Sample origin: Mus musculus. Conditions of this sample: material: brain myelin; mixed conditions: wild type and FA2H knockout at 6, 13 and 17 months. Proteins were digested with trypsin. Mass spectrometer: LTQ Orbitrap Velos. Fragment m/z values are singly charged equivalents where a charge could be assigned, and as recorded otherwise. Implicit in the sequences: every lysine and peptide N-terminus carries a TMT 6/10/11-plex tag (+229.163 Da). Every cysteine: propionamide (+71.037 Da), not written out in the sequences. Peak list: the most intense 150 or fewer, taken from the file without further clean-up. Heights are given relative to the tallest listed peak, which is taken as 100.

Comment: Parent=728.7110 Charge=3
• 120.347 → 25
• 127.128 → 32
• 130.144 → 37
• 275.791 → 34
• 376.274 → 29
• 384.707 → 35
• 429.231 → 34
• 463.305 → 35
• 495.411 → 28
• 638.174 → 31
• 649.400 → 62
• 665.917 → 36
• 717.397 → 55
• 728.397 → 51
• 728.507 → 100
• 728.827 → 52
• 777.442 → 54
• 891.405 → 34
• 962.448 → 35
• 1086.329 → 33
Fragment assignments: y4 at 777.442; reporter at 130.144; y2 at 463.305; reporter at 127.128; y1 at 376.274
Proposed peptide: MAPSTCASTGSLQWSK, probability 0.90
Modifications: only the fixed ones
Formula: C88[13C]8H156N22[15N]2O29S2
Calculated mass: 2183.1121 Da
Bonds covered: 3 of 15
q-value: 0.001
Protein's organism: Mus musculus
Order taken from the database: M1-L12, Q13-W14